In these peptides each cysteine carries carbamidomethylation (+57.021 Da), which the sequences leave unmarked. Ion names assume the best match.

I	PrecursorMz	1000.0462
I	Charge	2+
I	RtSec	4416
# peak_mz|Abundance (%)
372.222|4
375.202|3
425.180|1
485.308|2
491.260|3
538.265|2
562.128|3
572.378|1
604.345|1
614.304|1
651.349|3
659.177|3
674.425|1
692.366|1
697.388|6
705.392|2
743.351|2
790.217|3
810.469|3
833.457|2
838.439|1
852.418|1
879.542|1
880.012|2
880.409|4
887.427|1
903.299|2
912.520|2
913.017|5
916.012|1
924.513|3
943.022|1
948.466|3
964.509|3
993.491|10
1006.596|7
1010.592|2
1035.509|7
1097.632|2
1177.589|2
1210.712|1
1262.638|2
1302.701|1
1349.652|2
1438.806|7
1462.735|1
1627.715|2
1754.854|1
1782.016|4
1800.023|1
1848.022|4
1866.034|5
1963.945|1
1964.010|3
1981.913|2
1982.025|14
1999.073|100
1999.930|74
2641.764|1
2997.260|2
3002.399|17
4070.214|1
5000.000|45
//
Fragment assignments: 372.222 is y4, 485.308 is y5, 697.388 is y7, 810.469 is y8, 1006.596 is y10, 614.304 is b5, 743.351 is b6, 880.409 is b7, 993.491 is b8, 1302.701 is b11, 1999.073 is prec
Possible sequences:
  LEEEIEHIPVLPDLPAGK (confidence 0.90)
Chemical formula: C91H147N21O29; Calculated monoisotopic mass: 1998.0674 Da; Precursor error: +5.2 ppm; Share of listed intensity explained: 35%; Bond coverage: 8 of 17; Observed mass: 1998.078 Da

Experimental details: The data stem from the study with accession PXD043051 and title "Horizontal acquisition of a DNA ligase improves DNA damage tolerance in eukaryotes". The material is from Adineta vaga. Conditions of this sample: material: whole animal soluble protein extract. The peptides come from proteins digested with trypsin. The spectra were recorded on timsTOF Pro.